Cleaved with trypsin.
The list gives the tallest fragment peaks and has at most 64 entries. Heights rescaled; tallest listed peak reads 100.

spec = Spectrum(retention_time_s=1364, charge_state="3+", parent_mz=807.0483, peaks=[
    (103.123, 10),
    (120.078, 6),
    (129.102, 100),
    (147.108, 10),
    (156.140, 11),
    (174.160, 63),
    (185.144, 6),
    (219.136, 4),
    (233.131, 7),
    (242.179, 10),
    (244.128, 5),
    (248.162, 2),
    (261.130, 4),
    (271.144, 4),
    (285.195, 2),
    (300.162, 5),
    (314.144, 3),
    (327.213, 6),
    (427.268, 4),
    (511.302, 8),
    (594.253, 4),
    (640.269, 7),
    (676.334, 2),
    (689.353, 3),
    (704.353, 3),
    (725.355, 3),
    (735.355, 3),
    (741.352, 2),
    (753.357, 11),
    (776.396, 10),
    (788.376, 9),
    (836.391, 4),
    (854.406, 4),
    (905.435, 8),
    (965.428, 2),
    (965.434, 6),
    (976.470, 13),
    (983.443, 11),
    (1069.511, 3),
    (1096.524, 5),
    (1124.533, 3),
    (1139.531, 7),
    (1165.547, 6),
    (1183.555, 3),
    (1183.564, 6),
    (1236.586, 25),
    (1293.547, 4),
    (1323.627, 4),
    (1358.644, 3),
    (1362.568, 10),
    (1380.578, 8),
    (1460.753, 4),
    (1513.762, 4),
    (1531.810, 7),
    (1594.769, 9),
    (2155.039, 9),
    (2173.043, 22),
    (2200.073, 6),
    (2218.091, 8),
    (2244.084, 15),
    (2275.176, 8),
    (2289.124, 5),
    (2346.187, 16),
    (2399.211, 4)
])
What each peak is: 248.16 [y2 +TK] | 689.35 [y6] | 776.40 [y7 +S] | 905.44 [y8 +E] | 976.47 [y9 +A] | 1139.53 [y10 +Y] | 1236.59 [y11 +P] | 1323.63 [y12 +S] | 640.27 [b6] | 753.36 [b7 +I] | 854.41 [b8 +T] | 983.44 [b9 +E] | 1096.52 [b10 +L] | 1183.56 [b11 +S] | 129.10 [y1-H2O] | 735.36 [b7-H2O] | 836.39 [b8-H2O] | 965.43 [b9-H2O] | 1165.55 [b11-H2O] | 725.36 [a7]
First choice: STHENAITELSPYAESNNNVTK [99%]
Modified residues: none
Molecular formula: C101H159N29O40
Calculated mass: 2418.1299 Da
Precursor error: -2.8 ppm
Intensity explained: 41%
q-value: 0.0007
Stretches of unproven order: S1-A6, N17-V20, T21-K22